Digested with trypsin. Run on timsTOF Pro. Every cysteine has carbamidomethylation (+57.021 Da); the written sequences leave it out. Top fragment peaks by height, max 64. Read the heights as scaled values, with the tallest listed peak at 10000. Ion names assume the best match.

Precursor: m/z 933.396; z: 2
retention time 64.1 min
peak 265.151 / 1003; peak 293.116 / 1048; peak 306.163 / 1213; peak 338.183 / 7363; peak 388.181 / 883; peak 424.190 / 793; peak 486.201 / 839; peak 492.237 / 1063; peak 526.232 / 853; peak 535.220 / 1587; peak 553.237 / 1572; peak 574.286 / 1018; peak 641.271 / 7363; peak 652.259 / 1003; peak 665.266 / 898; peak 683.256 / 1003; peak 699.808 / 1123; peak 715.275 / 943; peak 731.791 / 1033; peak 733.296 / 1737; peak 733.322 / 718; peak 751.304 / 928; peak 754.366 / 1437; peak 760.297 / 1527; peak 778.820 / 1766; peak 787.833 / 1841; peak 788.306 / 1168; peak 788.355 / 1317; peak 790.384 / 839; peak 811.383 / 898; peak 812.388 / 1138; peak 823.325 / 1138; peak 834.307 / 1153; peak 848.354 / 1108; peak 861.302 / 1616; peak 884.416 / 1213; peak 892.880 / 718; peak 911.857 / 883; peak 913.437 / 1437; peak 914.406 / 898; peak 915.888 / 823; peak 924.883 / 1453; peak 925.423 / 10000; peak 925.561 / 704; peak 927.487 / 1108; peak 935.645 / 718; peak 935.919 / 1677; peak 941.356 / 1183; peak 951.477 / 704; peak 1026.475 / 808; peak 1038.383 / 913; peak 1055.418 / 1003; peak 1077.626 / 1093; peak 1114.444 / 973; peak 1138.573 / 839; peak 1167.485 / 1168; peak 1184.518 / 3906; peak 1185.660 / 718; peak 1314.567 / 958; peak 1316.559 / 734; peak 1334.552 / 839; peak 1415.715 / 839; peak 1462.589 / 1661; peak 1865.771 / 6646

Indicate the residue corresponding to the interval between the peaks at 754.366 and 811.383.
Observed 57.017, residue mass 57.021, matched to glycine (G).

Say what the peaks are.
338.183 is y2+ +YR | 641.271 is y5+ +GMD | 754.366 is y6+ +I | 811.383 is y7+ +G | 925.423 is y8+ +N | 1184.518 is y10+ +CV | 293.116 is b2+ +EY | 553.237 is b4+ +LM[+15.9949] | 941.356 is b7+ +ECV | 1055.418 is b8+ +N | 1167.485 is y10-NH3+ | 778.820 is y13-NH3++ | 388.181 is b3-H2O+ | 535.220 is b4-H2O+ | 1038.383 is b8-NH3+ | 924.883 is parent-NH3++ | 424.190 is int(YLM[+15.9949])

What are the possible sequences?
EYLM[+15.9949]ECVNGIGMDYR
Probability: 99%

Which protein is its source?
Plasminogen (LOC110529597, A0A8C7WIX3, Oncorhynchus mykiss), residues 98 to 112 (other genes whose proteins hold it: 1).

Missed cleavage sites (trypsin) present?
Missed cleavages: none.

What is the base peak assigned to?
m/z 925.423 is identified as y8+, representing the last 8 residues (NGIGMDYR), charge 1+.

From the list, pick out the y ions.
y2, y5, y6, y7, y8 and y10.